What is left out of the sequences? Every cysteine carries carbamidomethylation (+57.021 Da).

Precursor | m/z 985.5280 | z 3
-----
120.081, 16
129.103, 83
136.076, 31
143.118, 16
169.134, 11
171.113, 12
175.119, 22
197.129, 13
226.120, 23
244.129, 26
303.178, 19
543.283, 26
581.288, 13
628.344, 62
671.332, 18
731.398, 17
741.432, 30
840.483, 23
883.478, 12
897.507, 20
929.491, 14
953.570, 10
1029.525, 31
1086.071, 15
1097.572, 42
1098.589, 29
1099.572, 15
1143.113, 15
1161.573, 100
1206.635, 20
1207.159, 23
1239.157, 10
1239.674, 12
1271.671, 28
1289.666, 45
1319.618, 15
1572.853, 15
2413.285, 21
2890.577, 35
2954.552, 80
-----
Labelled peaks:
175.119 y1
731.398 y7
1161.573 y10
581.288 y10++
1289.666 y11
1572.853 y14
1029.525 y18++
1086.071 y19++
1206.635 y22++
171.113 b2
543.283 b5
671.332 b7
897.507 b9
1097.572 y10-CH4SO
1271.671 y11-H2O
143.118 a2
2954.552 prec
What it could be:
#1 GIDKQ(+0.98)GALLLEQDGIIKPWM(+15.99)GGEISLR (80%)

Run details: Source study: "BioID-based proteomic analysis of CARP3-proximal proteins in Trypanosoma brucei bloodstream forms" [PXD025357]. The sample was sourced from Trypanosoma brucei. BioID streptavidin enrichment; short SDS-PAGE single band, reduction, alkylation, in-gel trypsin digest; nanoLC C18 108 min gradient on Q Exactive, positive mode, top-12 data-dependent HCD. Conditions of this sample: material: cells; time: bloodstream form. The protease used was trypsin. The mass spectrometer used for acquisition was Q Exactive. Fragments with a clear isotope pattern were recalculated as singly charged ions.